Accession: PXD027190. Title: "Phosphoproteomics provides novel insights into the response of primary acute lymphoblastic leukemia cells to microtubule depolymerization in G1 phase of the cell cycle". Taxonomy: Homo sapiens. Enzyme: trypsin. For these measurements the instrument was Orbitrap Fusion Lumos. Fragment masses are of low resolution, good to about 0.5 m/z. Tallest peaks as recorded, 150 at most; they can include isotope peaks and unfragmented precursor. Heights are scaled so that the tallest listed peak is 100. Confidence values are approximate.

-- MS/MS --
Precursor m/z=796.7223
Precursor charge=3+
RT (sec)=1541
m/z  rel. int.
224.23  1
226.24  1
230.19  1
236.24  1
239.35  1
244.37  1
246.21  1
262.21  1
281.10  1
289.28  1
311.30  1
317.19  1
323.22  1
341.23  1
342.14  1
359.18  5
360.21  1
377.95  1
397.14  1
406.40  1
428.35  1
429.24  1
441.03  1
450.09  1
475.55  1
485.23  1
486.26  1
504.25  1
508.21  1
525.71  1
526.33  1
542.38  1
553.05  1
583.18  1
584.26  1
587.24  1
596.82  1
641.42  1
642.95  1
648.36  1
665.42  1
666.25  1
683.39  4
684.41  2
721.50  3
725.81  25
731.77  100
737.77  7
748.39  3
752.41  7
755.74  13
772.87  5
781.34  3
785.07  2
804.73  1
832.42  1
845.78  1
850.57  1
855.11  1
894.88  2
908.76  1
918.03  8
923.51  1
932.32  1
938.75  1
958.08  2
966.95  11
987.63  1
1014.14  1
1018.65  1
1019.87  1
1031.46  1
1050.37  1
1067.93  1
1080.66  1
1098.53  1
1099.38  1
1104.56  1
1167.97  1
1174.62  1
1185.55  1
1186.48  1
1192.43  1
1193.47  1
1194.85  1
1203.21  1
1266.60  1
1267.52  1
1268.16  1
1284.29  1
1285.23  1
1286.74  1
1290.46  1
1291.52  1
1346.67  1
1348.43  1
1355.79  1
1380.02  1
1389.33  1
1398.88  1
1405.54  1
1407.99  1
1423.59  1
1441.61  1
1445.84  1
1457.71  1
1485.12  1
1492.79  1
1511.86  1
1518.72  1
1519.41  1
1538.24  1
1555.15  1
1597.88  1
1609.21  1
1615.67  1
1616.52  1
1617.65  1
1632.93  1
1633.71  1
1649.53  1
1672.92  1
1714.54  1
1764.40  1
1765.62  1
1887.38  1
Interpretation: (+229.16)-SPQVLGSSLSVRS(+79.97)PTGS(+79.97)PSR
Probability correct: 30%
Other possibilities: (+229.16)-S(+79.97)PQVLGSSLSVRSPTGS(+79.97)PSR 30%; (+229.16)-SPQVLGS(+79.97)SLSVRSPTGS(+79.97)PSR 5%; (+229.16)-SPQVLGSS(+79.97)LSVRSPTGS(+79.97)PSR 5%
Positional isomers that this scan does not fully resolve.
Observed mass: 2387.145 Da
Assigned peaks, taking the likeliest candidate: 359.18 y3 | 781.34 y7 | 683.39 y7-H3PO4 | 755.74 b13-H3PO4^2 | 966.95 b17-H3PO4^2 | 360.21 y3 iso1